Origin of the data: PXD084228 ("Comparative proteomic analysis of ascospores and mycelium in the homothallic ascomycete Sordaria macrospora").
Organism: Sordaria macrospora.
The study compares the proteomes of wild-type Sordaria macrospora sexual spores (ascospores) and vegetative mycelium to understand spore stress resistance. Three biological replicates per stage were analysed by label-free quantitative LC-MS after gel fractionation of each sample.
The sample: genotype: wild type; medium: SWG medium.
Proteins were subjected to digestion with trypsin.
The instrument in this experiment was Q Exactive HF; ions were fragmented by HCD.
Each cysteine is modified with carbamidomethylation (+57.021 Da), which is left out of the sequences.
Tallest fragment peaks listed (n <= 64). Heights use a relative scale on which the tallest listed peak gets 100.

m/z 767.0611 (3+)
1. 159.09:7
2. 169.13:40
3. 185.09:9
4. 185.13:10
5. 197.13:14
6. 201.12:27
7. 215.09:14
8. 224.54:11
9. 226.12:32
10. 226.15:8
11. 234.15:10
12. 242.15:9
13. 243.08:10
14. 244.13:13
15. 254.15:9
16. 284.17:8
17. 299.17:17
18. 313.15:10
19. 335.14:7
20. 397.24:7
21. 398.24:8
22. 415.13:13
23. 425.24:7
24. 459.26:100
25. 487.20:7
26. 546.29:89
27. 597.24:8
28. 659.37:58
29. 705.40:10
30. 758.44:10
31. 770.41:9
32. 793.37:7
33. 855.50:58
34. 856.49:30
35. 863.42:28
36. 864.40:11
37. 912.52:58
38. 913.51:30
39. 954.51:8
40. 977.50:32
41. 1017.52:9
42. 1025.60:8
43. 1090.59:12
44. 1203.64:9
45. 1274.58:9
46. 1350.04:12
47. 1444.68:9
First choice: ALNVNGGFEEGADLGPVISPQSK, 99%
Elemental formula: C100H159N27O35 | Calculated mass: 2298.1492 Da | Intensity explained: 64% | Cleavages seen: 11 of 22 | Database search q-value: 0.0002 | Order not shown by the fragments: A1-L2, N5-D13, P20-Q21, S22-K23
Identified fragments: 169.13 int PV-CO, 185.09 int SP, 185.13 b2, 197.13 int PV, 201.12 int IS, 226.12 int PQ, 234.15 y2, 254.15 int GPV, 299.17 b3, 313.15 int SPQ, 397.24 int PVIS, 398.24 b4, 459.26 y4, 546.29 y5, 659.37 y6, 758.44 y7, 855.50 y8, 912.52 y9, 1025.60 y10, 1274.58 b13, 1444.68 b15